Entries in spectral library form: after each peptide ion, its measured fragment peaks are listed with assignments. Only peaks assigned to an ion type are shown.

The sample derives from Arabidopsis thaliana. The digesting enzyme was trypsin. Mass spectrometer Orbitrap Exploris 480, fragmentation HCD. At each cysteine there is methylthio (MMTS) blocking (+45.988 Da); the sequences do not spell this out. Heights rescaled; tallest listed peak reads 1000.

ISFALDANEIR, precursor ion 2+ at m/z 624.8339
120.081 <1000> (imm. F)
157.134 <60> (AL-CO internal)
173.129 <227> (a2)
175.120 <219> (y1)
183.113 <90> (b2-H2O)
185.129 <41> (AL internal)
191.119 <132> (FA-CO internal)
201.124 <200> (b2)
207.114 <177> (SF-CO internal)
219.114 <171> (FA internal)
229.119 <26> (LD internal)
235.108 <155> (SF internal)
288.135 <27> (SFA-H2O internal)
288.204 <152> (y2)
300.156 <31> (ALD internal)
306.146 <209> (SFA internal)
330.182 <259> (b3-H2O)
348.192 <77> (b3)
391.235 <58> (a4)
417.247 <41> (y3)
419.231 <118> (b4)
430.158 <25> (DANE internal)
531.290 <92> (y4)
602.327 <552> (y5)
700.328 <43> (y6-NH3)
717.355 <856> (y6)
830.439 <850> (y7)
901.477 <827> (y8)
1048.545 <445> (y9)
1117.569 <53> (y10-H2O)
1135.578 <575> (y10)
Conf.: 0.99

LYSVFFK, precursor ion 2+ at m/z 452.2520
120.081 <225> (imm. F)
129.103 <200> (y1-H2O)
130.087 <221> (y1-NH3)
136.076 <1000> (imm. Y)
147.113 <385> (y1)
159.114 <62> (SV-CO internal)
187.108 <125> (SV internal)
249.161 <602> (a2)
276.171 <41> (y2-H2O)
277.155 <92> (b2)
294.182 <428> (y2)
332.162 <109> (YSV-H2O internal)
334.178 <225> (SVF internal)
350.173 <52> (YSV internal)
441.251 <369> (y3)
540.321 <53> (y4)
627.352 <611> (y5)
772.404 <90> (y6-H2O)
790.416 <359> (y6)
Conf.: 0.99

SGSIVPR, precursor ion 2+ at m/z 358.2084
145.061 <505> (b2)
173.129 <355> (SI-CO internal)
175.119 <257> (y1)
183.114 <71> (SI-H2O internal)
201.124 <94> (SI internal)
214.083 <77> (b3-H2O)
232.093 <168> (b3)
254.162 <55> (y2-H2O)
255.146 <155> (y2-NH3)
272.173 <605> (y2)
305.688 <189> (y6-H2O 2+)
327.168 <52> (b4-H2O)
349.203 <49> (p-H2O 2+)
371.241 <1000> (y3)
484.326 <475> (y4)
571.358 <577> (y5)
610.369 <51> (y6-H2O)
628.379 <232> (y6)
Conf.: 0.99

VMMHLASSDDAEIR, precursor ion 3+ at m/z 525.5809
158.093 <115> (y1-NH3)
175.072 <190> (SS internal)
175.119 <617> (y1)
203.122 <757> (a2)
241.112 <128> (MH-CO internal)
251.151 <338> (HL internal)
269.108 <794> (MH internal)
271.177 <123> (y2-NH3)
288.204 <875> (y2)
322.189 <138> (HLA internal)
382.192 <229> (MHL internal)
400.147 <525> (MMH internal)
417.246 <643> (y3)
453.228 <196> (MHLA internal)
471.223 <104> (a4)
488.283 <974> (y4)
499.216 <261> (b4)
513.234 <229> (MMHL internal)
598.289 <123> (y11-H2O 2+)
603.311 <1000> (y5)
612.300 <314> (b5)
683.338 <211> (b6)
718.338 <450> (y6)
752.354 <133> (b7-H2O)
805.368 <307> (y7)
874.395 <170> (y8-H2O)
892.403 <524> (y8)
945.430 <193> (y9-H2O)
963.437 <755> (y9)
1058.520 <192> (y10-H2O)
1076.523 <553> (y10)
1087.448 <112> (b10)
Conf.: 0.99